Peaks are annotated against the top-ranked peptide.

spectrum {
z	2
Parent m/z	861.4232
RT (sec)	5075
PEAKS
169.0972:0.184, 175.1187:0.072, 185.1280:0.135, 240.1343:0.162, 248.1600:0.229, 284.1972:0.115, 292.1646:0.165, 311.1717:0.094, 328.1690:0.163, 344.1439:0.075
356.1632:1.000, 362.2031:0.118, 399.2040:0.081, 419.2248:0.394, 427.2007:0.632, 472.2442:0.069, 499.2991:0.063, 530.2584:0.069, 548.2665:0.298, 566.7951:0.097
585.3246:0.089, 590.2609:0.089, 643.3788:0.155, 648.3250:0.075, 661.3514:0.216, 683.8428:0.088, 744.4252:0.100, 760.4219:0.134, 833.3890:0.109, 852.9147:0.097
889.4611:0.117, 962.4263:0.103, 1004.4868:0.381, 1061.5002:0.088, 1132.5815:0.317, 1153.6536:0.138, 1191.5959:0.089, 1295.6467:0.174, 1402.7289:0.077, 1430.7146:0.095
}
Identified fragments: 356.1632 b3; 427.2007 b4; 419.2248 y4; 1004.4868 y9; 1132.5815 y10; 548.2665 y5; 248.1600 y2; 661.3514 y6; 1295.6467 y11; 292.1646 internal YK; 328.1690 a3; 185.1280 internal LA; 760.4219 y7; 362.2031 y3; 889.4611 y8; 833.3890 b7; 962.4263 b8; 566.7951 y10++; 852.9147 precursor-NH3++; 590.2609 b5; 683.8428 y12++; 1061.5002 b9; 399.2040 a4; 344.1439 internal DEV; 648.3250 y11++; 530.2584 y5-H2O
Peptide call: (-17.03)-QMLAYKDEVIEGNTK (99%)
PTMs: cyclisation to pyroglutamate on the N-terminus
Chemical formula: C75H120N18O26S
Monoisotopic mass: 1720.8342 Da
Error: -1.4 ppm
Bonds covered: 11 of 14
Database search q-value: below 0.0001
Protein's organism: Ruegeria pomeroyi
Measured neutral mass: 1720.832 Da
Stretches of unproven order: Q1-L3, T14-K15

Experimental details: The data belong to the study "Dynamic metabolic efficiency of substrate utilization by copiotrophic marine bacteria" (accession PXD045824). Species listed for the study: Alteromonas macleodii and Ruegeria pomeroyi DSS-3. Experimental condition: strain: DSS-3; material: cells; medium: acetate. Digestion protease: trypsin. The mass spectrometer used for acquisition was Orbitrap Fusion.